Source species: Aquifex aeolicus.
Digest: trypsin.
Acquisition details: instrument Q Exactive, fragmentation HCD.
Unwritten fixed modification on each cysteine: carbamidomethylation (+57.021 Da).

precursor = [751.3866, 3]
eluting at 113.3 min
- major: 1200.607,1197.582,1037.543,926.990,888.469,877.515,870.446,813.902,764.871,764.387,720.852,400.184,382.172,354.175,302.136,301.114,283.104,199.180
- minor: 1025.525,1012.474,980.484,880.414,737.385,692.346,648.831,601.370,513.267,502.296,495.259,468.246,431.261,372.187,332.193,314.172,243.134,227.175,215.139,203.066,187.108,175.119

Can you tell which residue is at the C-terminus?
It is arginine (R).

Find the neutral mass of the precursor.
The expression (m/z − 1.00728) × 3 evaluates to 2251.138 Da.

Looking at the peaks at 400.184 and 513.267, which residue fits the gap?
The match is leucine or isoleucine (L/I): gap 113.083, residue mass 113.084.

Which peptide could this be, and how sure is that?
EGNVIIVSGSVGDHGACILAQR (99%)

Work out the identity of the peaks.
175.119 y1; 888.469 y8; 1025.525 y9; 1197.582 y11; 648.831 y12(2+); 692.346 y13(2+); 720.852 y14(2+); 813.902 y16(2+); 870.446 y17(2+); 926.990 y18(2+); 301.114 b3; 400.184 b4; 513.267 b5; 283.104 b3-H2O; 382.172 b4-H2O; 495.259 b5-H2O; 372.187 a4; 187.108 internal-VS; 199.180 internal-II-CO; 227.175 internal-II

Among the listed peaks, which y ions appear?
y1, y8, y9, y11, y12, y13, y14, y16, y17 and y18.

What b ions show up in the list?
b3, b4 and b5.

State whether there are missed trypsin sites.
Zero missed sites.